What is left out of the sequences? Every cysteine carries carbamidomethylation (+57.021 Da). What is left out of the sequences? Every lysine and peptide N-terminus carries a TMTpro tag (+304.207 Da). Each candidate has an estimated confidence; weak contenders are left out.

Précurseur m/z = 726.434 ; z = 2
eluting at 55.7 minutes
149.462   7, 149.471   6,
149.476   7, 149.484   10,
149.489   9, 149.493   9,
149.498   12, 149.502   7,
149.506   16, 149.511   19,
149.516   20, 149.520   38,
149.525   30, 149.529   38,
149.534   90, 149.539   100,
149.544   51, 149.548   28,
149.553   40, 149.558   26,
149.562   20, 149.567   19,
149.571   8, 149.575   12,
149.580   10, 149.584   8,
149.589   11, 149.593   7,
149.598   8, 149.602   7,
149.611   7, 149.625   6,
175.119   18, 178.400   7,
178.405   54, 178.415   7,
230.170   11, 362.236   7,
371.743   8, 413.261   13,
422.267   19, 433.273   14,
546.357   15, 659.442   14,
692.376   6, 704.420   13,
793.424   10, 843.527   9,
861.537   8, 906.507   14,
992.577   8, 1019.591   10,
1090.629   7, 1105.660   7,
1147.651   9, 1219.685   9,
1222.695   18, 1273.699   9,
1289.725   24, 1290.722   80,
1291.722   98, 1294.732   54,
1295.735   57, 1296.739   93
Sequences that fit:
1. GAILTTMLATR 0.90
Modified residues: only the fixed ones | Elemental formula: C57[13C]7H115N15[15N]2O18S | Bonds covered: 9 of 10 | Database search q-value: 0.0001 | Measured neutral mass: 1450.853 Da | Order not shown by the fragments: A9-T10
Peaks accounted for:
y1: 175.119
b3: 546.357
y8: 906.507
b2: 433.273
b4: 659.442
y9: 1019.591
y7: 793.424
b6-H2O: 843.527
b7: 992.577
b6: 861.537
y10: 1090.629
b1: 362.236
b8: 1105.660
y6: 692.376

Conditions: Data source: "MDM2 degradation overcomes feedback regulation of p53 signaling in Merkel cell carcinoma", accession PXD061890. The origin of the sample is Homo sapiens. Peptides were generated by digestion with trypsin. Fragmentation was carried out by HCD, with Orbitrap Fusion Lumos as the instrument.